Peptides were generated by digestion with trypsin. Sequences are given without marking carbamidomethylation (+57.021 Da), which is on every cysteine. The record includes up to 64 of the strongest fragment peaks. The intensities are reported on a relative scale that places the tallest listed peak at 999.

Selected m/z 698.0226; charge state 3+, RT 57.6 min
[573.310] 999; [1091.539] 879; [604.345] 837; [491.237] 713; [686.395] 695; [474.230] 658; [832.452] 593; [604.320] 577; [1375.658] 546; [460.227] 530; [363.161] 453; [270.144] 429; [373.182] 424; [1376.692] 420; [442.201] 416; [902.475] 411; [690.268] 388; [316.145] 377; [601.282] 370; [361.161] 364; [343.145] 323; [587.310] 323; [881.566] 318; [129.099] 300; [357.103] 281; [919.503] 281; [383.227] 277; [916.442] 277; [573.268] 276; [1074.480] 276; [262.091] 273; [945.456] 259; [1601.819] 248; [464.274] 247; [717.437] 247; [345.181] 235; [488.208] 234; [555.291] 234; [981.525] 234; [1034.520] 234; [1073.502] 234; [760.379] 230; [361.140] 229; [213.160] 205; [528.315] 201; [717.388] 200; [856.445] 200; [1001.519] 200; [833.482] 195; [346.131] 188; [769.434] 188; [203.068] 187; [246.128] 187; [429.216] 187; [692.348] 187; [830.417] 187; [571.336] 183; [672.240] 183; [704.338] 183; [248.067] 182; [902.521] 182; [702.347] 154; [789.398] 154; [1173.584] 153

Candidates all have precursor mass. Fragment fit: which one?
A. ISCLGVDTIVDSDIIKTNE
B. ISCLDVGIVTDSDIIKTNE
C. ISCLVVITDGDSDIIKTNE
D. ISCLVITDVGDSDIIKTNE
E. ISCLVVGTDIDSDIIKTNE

Option D.

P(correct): 99%
Fragment assignments: [(363.161, "y3"), (491.237, "y4"), (246.128, "y4(2+)"), (604.320, "y5"), (832.452, "y7"), (1034.520, "y9"), (1091.539, "y10"), (760.379, "y14(2+)"), (361.161, "b3"), (474.230, "b4"), (573.310, "b5"), (686.395, "b6"), (902.475, "b8"), (1001.519, "b9"), (1173.584, "b11"), (1375.658, "b13"), (1601.819, "b15"), (346.131, "y3-NH3"), (587.310, "y5-NH3"), (1073.502, "y10-H2O"), (1074.480, "y10-NH3"), (343.145, "b3-H2O"), (555.291, "b5-H2O"), (769.434, "b7-H2O"), (856.445, "b16-H2O(2+)"), (692.348, "precursor-NH3(3+)"), (203.068, "internal-DS"), (213.160, "internal-LV"), (460.227, "internal-SCLV")]